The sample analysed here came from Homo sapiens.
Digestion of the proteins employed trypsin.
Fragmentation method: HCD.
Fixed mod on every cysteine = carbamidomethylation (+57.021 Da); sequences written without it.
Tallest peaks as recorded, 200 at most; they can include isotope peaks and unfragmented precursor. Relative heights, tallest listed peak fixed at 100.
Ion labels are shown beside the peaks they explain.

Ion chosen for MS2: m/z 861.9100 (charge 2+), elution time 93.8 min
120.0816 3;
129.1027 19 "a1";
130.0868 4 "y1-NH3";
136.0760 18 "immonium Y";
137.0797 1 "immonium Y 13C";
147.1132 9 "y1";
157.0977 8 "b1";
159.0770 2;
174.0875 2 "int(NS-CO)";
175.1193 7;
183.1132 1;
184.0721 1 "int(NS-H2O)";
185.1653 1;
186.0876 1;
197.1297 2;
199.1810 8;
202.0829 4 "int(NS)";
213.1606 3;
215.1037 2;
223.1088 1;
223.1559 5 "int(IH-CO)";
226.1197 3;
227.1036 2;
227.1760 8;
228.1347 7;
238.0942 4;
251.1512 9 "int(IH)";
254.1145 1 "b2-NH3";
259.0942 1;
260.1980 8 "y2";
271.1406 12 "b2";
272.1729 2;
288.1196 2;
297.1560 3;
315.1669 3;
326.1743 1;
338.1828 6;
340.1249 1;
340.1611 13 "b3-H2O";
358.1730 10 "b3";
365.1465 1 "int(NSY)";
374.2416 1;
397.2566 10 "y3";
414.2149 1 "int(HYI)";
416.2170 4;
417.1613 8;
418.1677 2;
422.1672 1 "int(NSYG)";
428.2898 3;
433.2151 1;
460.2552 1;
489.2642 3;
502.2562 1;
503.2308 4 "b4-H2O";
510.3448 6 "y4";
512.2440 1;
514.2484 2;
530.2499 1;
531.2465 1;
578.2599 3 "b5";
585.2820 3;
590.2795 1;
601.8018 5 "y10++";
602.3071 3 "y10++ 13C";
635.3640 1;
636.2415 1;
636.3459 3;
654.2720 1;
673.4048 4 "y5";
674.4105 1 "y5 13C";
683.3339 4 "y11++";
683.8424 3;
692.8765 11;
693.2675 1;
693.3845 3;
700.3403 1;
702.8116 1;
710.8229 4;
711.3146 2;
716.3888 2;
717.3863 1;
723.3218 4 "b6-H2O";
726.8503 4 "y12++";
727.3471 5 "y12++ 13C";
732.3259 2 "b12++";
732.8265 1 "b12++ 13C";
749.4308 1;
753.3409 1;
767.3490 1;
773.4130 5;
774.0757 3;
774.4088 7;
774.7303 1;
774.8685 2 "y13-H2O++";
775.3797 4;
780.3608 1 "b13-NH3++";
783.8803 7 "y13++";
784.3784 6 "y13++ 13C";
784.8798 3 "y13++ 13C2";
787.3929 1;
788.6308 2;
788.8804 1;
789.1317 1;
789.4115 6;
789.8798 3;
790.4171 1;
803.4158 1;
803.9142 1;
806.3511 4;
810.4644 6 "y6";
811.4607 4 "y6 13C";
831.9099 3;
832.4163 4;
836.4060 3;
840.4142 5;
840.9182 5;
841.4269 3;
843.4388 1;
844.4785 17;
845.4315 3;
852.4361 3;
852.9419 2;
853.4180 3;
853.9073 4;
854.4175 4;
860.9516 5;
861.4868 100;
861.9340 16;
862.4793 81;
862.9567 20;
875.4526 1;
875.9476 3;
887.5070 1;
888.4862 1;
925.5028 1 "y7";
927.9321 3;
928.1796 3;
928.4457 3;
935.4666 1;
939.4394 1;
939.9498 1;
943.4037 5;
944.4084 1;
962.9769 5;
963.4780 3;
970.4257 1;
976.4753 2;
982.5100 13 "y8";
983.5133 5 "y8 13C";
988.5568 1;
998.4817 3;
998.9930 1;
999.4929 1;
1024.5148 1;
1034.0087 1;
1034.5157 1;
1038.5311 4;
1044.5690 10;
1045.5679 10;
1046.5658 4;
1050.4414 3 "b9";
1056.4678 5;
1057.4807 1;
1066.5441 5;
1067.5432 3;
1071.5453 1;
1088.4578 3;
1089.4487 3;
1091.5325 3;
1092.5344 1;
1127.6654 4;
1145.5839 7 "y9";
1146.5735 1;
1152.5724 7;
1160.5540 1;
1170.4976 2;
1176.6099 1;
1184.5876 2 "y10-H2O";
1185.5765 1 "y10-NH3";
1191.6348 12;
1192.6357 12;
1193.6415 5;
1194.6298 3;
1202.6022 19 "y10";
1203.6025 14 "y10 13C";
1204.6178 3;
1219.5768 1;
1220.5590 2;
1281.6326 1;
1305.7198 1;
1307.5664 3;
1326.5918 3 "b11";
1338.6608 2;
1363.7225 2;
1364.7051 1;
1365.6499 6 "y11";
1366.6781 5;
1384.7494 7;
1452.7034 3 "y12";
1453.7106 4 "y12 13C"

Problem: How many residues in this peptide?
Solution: 14 amino acid residues.

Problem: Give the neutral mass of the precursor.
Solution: 1721.805 Da, the result of (m/z minus 1.00728) times 2.

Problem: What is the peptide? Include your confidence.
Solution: [+43.0058]-INSYGYGDHYIHIK
Reliability: high, 90%
Likely interfering peptide: TGEEIFGTIGMRPNAK, 2+, precursor 860.94. Ions: 159.0770 = b2; 288.1196 = b3; 417.1613 = b4; 530.2499 = b5; 716.3888 = y6; 773.4130 = y7; 1044.5690 = y10; 1191.6348 = y11